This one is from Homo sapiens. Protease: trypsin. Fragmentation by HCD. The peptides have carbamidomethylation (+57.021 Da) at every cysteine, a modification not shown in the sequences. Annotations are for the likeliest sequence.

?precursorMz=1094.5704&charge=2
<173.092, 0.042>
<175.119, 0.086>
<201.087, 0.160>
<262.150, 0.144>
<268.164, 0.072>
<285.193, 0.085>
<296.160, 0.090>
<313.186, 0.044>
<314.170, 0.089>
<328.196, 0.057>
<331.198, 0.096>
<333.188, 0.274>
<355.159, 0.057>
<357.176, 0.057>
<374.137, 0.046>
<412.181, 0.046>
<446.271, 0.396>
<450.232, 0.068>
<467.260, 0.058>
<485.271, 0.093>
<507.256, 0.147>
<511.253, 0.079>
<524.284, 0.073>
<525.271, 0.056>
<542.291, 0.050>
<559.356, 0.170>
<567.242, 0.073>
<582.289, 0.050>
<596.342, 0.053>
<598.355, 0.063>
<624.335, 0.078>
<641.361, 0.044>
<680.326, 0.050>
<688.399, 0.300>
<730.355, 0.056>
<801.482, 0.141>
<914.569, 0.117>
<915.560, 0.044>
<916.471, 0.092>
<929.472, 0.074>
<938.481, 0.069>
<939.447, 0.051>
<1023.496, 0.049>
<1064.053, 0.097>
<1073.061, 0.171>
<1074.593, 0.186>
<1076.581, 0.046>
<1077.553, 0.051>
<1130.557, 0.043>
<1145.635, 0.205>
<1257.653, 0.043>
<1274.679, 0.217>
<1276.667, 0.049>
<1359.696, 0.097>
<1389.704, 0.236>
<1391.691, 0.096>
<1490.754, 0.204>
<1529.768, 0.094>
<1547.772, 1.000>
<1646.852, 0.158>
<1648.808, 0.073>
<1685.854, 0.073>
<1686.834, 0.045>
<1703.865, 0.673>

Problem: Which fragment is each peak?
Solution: 1547.772 y(14)+, 1703.865 y(16)+, 446.271 y(4)+, 688.399 y(6)+, 333.188 y(3)+, 1389.704 y(12)+, 1274.679 y(11)+, 1145.635 y(10)+, 1490.754 y(13)+, 1074.593 y(9)+, 559.356 y(5)+, 201.087 internal EA, 1646.852 y(15)+, 262.150 y(2)+, 801.482 y(7)+, 914.569 y(8)+, 1529.768 y(14)-H2O+, 485.271 b(4)+, 916.471 y(17)++, 175.119 y(1)+, 285.193 internal KGV, 624.335 b(6)-NH3+, 524.284 b(5)-H2O+, 1685.854 y(16)-H2O+, 467.260 b(4)-H2O+, 357.176 b(3)+, 525.271 b(5)-NH3+, 542.291 b(5)+, 1686.834 y(16)-NH3+, 641.361 b(6)+, 1257.653 y(11)-NH3+, 173.092 internal EA-CO

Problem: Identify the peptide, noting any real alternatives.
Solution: {"[+43.0058]-EAIKGVGTDEACLIEILASR": 0.85, "EAIK[+43.0058]GVGTDEACLIEILASR": 0.10}
The peaks do not settle the modification site.

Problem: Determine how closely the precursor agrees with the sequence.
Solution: Using the theoretical m/z of 1094.5675, one obtains an error of +2.6 ppm.

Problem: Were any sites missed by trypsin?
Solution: It contains 1, located after K4.

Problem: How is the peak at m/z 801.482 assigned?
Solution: The annotation at m/z 801.482 is y(7)+, which stands for the last 7 residues (IEILASR), charge 1+.